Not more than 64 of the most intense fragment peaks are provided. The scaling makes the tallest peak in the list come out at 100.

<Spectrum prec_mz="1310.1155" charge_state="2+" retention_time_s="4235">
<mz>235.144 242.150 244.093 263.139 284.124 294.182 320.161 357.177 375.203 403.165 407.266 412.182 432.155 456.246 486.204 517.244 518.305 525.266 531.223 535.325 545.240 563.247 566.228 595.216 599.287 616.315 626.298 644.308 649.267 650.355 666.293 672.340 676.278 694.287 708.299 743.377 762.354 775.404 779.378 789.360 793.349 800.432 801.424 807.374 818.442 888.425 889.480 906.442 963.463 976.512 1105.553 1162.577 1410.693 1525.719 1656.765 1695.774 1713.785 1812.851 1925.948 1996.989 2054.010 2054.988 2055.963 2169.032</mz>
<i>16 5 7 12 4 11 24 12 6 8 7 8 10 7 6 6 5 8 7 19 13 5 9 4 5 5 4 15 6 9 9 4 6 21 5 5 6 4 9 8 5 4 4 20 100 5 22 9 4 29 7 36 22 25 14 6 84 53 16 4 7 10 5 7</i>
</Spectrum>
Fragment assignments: y2 +FK = 294.182, y3 +L = 407.266, y4 +Q = 535.325, y5 +D = 650.355, y7 +PA = 818.442, y8 +A = 889.480, y9 +S = 976.512, y10 +E = 1105.553, y11 +G = 1162.577, y13 +TF = 1410.693, y14 +D = 1525.719, y15 +M = 1656.765, y16 +G = 1713.785, y17 +V = 1812.851, y18 +I = 1925.948, y19 +A = 1996.989, y20 +G = 2054.010, y21 +N[+0.9840] = 2169.032, b2 +YV = 263.139, b3 +G = 320.161, b5 +MN[+0.9840] = 566.228, b7 +GA = 694.287, b8 +I = 807.374, b9 +V = 906.442, b10 +G = 963.463, y7-H2O = 800.432, y16-H2O = 1695.774, b7-H2O = 676.278, b8-H2O = 789.360, b9-H2O = 888.425, a2 = 235.144, a7 = 666.293, a8 = 779.378, internal-QL = 242.150, internal-DQ = 244.093, internal-PAD = 284.124, internal-DQL = 357.177, internal-VGMN[+0.9840] = 403.165, internal-PADQ = 412.182, internal-PADQL = 525.266, internal-PADQLF = 672.340, y7-H2O iso1 = 801.424, y20 iso1 = 2054.988, y20 iso2 = 2055.963
Proposed sequence: YVGMN[+0.9840]GAIVGMDTFGESAPADQLFK
Confidence in the match: 98%
Cleavages seen: 20 of 24; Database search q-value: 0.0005; Protein's organism: Photorhabdus laumondii; Observed mass: 2618.216 Da; Residues whose order the peaks leave open: Y1-V2, T13-F14, P19-A20, F24-K25

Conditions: This one is from Photorhabdus laumondii. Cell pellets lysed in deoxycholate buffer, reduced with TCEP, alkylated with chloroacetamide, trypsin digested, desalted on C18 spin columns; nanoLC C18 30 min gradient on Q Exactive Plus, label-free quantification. Digestion: trypsin.